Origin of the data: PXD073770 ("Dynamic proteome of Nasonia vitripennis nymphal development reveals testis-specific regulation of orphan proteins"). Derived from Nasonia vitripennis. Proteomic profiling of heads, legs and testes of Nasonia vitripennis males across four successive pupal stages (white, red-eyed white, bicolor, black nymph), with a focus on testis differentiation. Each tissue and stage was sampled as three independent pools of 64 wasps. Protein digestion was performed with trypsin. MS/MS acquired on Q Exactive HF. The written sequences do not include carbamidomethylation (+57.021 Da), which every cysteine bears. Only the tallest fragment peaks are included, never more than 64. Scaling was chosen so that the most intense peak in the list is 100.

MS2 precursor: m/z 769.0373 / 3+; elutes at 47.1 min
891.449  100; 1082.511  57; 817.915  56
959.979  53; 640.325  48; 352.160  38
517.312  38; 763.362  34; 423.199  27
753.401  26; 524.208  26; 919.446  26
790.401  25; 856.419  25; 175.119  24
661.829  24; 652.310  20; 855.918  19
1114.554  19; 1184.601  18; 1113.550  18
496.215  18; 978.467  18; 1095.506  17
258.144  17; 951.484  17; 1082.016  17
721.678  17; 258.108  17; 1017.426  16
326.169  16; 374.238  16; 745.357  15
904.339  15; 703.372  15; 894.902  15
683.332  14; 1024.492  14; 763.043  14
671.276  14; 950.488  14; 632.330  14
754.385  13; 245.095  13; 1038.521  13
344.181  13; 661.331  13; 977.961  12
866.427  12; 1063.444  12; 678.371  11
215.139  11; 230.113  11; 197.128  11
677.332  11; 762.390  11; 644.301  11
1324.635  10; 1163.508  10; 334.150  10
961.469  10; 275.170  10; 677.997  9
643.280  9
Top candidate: AADEHFENLRQQYADTIQR 99%
Elemental formula: C98H149N31O34
Monoisotopic mass: 2304.0883 Da
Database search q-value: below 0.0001
Measured neutral mass: 2304.090 Da
Peak labels:
- 175.119: y1
- 517.312: y4
- 632.330: y5
- 703.372: y6
- 866.427: y7
- 753.401: y12^2
- 817.915: y13^2
- 891.449: y14^2
- 959.979: y15^2
- 1024.492: y16^2
- 683.332: y16^3
- 1082.016: y17^2
- 721.678: y17^3
- 745.357: y18^3
- 258.108: b3
- 524.208: b5
- 671.276: b6
- 894.902: b15^2
- 230.113: a3
- 496.215: a5
- 643.280: a6
- 763.043: prec-18^3
- 763.362: prec-17^3
Likely also present: ITEIYEGTSEIQR (2+), giving b2 215.139, b3 344.181, y7 790.401, y8 919.446, y9 1082.511, y11 1324.635